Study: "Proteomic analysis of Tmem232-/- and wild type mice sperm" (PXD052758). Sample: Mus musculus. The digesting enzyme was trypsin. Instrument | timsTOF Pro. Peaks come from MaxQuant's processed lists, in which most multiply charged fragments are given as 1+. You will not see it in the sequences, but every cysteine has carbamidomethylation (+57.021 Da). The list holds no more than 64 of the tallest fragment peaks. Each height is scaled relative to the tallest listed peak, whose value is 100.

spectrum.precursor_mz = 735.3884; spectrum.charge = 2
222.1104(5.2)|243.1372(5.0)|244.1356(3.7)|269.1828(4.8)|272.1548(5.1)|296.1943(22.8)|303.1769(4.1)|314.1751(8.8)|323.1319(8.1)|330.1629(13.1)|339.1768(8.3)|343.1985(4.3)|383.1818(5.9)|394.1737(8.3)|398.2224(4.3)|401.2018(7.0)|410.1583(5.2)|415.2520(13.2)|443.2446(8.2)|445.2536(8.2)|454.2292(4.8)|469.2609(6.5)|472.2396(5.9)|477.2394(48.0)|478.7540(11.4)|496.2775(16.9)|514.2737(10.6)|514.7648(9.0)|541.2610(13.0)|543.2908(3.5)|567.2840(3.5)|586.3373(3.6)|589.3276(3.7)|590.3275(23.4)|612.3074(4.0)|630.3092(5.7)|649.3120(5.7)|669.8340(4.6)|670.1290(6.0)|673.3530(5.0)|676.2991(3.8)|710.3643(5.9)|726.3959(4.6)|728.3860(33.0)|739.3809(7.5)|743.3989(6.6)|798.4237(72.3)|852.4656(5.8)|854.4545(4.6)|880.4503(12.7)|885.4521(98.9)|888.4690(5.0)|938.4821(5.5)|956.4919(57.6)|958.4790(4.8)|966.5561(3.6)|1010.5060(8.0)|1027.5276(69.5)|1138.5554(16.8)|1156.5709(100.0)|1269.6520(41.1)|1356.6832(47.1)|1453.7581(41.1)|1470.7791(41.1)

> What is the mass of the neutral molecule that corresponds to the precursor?
Take the m/z, subtract 1.00728, multiply what remains by 2, and you get 1468.762 Da.

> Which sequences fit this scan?
LSIEAASAHISSGAR 0.99

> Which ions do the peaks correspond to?
1156.5709: y12, 885.4521: y9, 798.4237: y8, 1027.5276: y11, 956.4919: y10, 477.2394: y5, 1356.6832: y14, 1269.6520: y13, 590.3275: y6, 296.1943: b3-H2O, 496.2775: b5-H2O, 1138.5554: y12-H2O, 415.2520: a4, 330.1629: internal SIE, 880.4503: b9, 478.7540: y10 2+, 514.2737: y11 2+, 443.2446: b4, 1010.5060: y11-NH3, 401.2018: internal SIEA, 743.3989: b8, 710.3643: y7-NH3, 938.4821: y10-H2O, 669.8340: y14-H2O 2+, 303.1769: y3

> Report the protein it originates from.
Glyceraldehyde-3-phosphate dehydrogenase, testis-specific (Gapdhs, Q64467), residues 206 to 220.

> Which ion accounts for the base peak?
The m/z 1156.5709 peak is y12, meaning the last 12 residues (EAASAHISSGAR), charge 1+.

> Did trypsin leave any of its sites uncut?
None present.